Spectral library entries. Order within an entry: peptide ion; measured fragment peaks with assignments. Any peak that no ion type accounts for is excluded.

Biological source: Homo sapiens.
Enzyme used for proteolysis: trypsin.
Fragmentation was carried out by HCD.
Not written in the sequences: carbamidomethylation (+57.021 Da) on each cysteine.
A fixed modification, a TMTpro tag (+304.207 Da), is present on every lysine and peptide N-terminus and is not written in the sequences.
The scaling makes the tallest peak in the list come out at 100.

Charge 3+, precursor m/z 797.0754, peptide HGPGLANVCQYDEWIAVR
175.119 33 y1+
327.190 100 b4++
383.731 53 b5++
419.250 40 b6++
442.276 34 b1+
476.271 82 b7++
499.293 28 b2+
525.802 15 b8++
644.392 15 y5+
773.431 27 y6+
837.498 16 b6+
888.463 21 y7+
1051.520 49 y8+
1162.556 22 y9-NH3+
1339.610 47 y10+
Estimated confidence: secure, 99%